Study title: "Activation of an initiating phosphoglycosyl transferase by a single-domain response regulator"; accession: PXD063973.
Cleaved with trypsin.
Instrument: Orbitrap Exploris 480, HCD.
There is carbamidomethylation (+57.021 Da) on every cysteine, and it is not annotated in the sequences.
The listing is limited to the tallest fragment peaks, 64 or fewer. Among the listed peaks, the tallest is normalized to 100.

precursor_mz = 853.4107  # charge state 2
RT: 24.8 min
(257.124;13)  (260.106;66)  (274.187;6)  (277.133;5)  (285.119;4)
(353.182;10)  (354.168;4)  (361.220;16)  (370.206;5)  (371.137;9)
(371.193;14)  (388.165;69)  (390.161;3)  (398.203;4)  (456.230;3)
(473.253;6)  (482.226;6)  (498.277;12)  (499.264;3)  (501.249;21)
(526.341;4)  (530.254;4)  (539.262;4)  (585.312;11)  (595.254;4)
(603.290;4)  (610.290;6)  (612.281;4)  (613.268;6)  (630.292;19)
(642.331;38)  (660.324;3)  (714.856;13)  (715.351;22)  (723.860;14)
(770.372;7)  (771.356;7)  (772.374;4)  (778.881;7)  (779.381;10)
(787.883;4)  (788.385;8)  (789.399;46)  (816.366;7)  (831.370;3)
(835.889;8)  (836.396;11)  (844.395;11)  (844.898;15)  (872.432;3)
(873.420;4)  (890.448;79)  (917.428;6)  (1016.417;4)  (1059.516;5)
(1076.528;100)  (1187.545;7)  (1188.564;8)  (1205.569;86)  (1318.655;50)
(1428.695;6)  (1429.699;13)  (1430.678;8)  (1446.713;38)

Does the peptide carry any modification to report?
No modification to report.

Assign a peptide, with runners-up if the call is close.
* MQQLEWTFGSHSVR | very strong, 99%

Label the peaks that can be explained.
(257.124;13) [internal-QQ]  (260.106;66) [b2]  (274.187;6) [y2]  (277.133;5) [unknown]  (285.119;4) [unknown]
(353.182;10) [internal-QLE-H2O]  (354.168;4) [unknown]  (361.220;16) [y3]  (370.206;5) [internal-QQL]  (371.137;9) [b3-NH3]
(371.193;14) [internal-QLE]  (388.165;69) [b3]  (390.161;3) [unknown]  (398.203;4) [unknown]  (456.230;3) [unknown]
(473.253;6) [a4]  (482.226;6) [unknown]  (498.277;12) [y4]  (499.264;3) [unknown]  (501.249;21) [b4]
(526.341;4) [unknown]  (530.254;4) [y9-NH3++]  (539.262;4) [unknown]  (585.312;11) [y5]  (595.254;4) [unknown]
(603.290;4) [y10++]  (610.290;6) [unknown]  (612.281;4) [b5-H2O]  (613.268;6) [b5-NH3]  (630.292;19) [b5]
(642.331;38) [y6]  (660.324;3) [unknown]  (714.856;13) [y12-H2O++]  (715.351;22) [y12-NH3++]  (723.860;14) [y12++]
(770.372;7) [unknown]  (771.356;7) [unknown]  (772.374;4) [y7-NH3]  (778.881;7) [y13-H2O++]  (779.381;10) [y13-NH3++]
(787.883;4) [y13++]  (788.385;8) [unknown]  (789.399;46) [y7]  (816.366;7) [b6]  (831.370;3) [unknown]
(835.889;8) [unknown]  (836.396;11) [unknown]  (844.395;11) [unknown]  (844.898;15) [parent-NH3++]  (872.432;3) [y8-H2O]
(873.420;4) [y8-NH3]  (890.448;79) [y8]  (917.428;6) [b7]  (1016.417;4) [unknown]  (1059.516;5) [unknown]
(1076.528;100) [y9]  (1187.545;7) [unknown]  (1188.564;8) [unknown]  (1205.569;86) [y10]  (1318.655;50) [y11]
(1428.695;6) [y12-H2O]  (1429.699;13) [y12-NH3]  (1430.678;8) [unknown]  (1446.713;38) [y12]

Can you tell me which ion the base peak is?
At m/z 1076.528: y9, corresponding to the last 9 residues (WTFGSHSVR), charge 1+.